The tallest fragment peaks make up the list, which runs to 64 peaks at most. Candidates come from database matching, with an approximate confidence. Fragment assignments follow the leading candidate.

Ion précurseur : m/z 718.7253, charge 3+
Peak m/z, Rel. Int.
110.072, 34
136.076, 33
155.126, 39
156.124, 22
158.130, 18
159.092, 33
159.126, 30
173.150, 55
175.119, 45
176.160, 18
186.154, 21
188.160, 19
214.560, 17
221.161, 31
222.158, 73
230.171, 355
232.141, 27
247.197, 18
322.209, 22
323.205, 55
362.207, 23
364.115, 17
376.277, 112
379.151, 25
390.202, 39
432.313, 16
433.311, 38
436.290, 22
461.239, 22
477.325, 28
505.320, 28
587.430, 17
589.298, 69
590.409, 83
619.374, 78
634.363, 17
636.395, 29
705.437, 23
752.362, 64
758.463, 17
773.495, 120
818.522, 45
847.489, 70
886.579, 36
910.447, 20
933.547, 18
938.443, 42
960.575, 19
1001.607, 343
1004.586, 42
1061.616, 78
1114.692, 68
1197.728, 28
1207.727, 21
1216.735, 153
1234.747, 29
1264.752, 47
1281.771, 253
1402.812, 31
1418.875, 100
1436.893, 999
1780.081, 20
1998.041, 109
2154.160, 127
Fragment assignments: 136.076: Imm-Y; 159.092: Imm-W; 230.171: intact tag; 362.207: a1; 376.277: y1; 390.202: b1; 461.239: b2; 505.320: y2; 589.298: b3; 634.363: y3; 752.362: b4; 910.447: a5; 938.443: b5; 1216.735: y6; 1402.812: y7; 2154.160: parent
Best hit: (+229.16)-C(+57.02)AQYWPQK(+229.16)EEK(+229.16)
Confidence in the match: fairly confident
PTMs: a TMT 6/10/11-plex tag on the N-terminus, carbamidomethylation on C1, a TMT 6/10/11-plex tag on K8 and a TMT 6/10/11-plex tag on K11; Calculated monoisotopic mass: 2153.1548 Da; Precursor mass error: -0.3 ppm; Explained intensity: 26%; Protein match: Tyrosine-protein phosphatase non-receptor type 1 (PTPN1, P18031); Residues: 121-131

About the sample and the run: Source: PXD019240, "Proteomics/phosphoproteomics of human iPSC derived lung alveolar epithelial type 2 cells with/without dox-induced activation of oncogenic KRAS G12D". Origin (species): Homo sapiens. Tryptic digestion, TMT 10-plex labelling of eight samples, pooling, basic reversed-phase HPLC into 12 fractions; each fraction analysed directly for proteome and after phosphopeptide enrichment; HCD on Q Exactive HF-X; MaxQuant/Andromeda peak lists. Sample conditions: strain: iPSC line with NKX2-1 GFP and SFTPC tdTomato reporters; material: iPSC-derived alveolar epithelial type 2 cells; genotype: doxycycline-inducible KRAS G12D in AAVS1; extract: whole proteome; tmt mix: doxycycline vs vehicle. The sample was digested using trypsin. Run on Q Exactive HF-X. Processing: isotope clusters collapsed and converted to charge 1; other peaks left as measured.